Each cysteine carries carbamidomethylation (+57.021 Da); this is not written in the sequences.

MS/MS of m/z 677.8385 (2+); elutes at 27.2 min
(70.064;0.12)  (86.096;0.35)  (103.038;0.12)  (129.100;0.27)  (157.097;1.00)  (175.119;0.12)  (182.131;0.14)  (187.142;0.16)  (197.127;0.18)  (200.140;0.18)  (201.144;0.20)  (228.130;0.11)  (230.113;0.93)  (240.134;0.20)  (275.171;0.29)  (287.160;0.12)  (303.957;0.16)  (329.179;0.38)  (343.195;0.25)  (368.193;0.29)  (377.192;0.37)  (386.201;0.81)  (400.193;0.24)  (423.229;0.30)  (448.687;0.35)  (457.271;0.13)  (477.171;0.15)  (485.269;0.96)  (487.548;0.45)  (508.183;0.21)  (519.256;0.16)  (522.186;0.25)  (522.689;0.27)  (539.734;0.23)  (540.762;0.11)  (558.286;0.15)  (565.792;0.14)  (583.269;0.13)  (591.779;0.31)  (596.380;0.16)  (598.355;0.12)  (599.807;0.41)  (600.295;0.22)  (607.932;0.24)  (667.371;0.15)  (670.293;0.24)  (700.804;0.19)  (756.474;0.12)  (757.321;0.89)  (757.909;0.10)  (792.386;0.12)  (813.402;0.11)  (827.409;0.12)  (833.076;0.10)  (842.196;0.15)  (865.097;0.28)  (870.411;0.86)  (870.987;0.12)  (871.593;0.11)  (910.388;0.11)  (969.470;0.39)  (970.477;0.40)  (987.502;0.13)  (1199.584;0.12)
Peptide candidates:
1. [Carbamyl]-ITQVISSCFTR, 90%
Precursor mass error: -6.4 ppm; Share of listed intensity explained: 54%; Backbone bonds with an ion: 8 of 10; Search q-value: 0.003; Order taken from the database: T2-Q3, F9-T10
Annotated peaks:
(70.064;0.12) [none]  (86.096;0.35) [imm. L/I]  (103.038;0.12) [none]  (129.100;0.27) [a1+]  (157.097;1.00) [b1+]  (175.119;0.12) [y1+]  (182.131;0.14) [none]  (187.142;0.16) [none]  (197.127;0.18) [none]  (200.140;0.18) [none]  (201.144;0.20) [none]  (228.130;0.11) [none]  (230.113;0.93) [internal-TQ]  (240.134;0.20) [b2-H2O+]  (275.171;0.29) [none]  (287.160;0.12) [none]  (303.957;0.16) [none]  (329.179;0.38) [internal-TQV]  (343.195;0.25) [none]  (368.193;0.29) [b3-H2O+]  (377.192;0.37) [none]  (386.201;0.81) [b3+]  (400.193;0.24) [none]  (423.229;0.30) [y3+]  (448.687;0.35) [none]  (457.271;0.13) [none]  (477.171;0.15) [none]  (485.269;0.96) [b4+]  (487.548;0.45) [none]  (508.183;0.21) [none]  (519.256;0.16) [none]  (522.186;0.25) [none]  (522.689;0.27) [none]  (539.734;0.23) [none]  (540.762;0.11) [y9-NH3++]  (558.286;0.15) [none]  (565.792;0.14) [none]  (583.269;0.13) [y4+]  (591.779;0.31) [none]  (596.380;0.16) [none]  (598.355;0.12) [b5+]  (599.807;0.41) [y10++]  (600.295;0.22) [none]  (607.932;0.24) [none]  (667.371;0.15) [b6-H2O+]  (670.293;0.24) [y5+]  (700.804;0.19) [none]  (756.474;0.12) [none]  (757.321;0.89) [y6+]  (757.909;0.10) [none]  (792.386;0.12) [none]  (813.402;0.11) [none]  (827.409;0.12) [none]  (833.076;0.10) [none]  (842.196;0.15) [none]  (865.097;0.28) [none]  (870.411;0.86) [y7+]  (870.987;0.12) [none]  (871.593;0.11) [none]  (910.388;0.11) [none]  (969.470;0.39) [y8+]  (970.477;0.40) [y8+ 13C]  (987.502;0.13) [none]  (1199.584;0.12) [none]

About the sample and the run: Digestion enzyme: trypsin. Dissociation method: CID.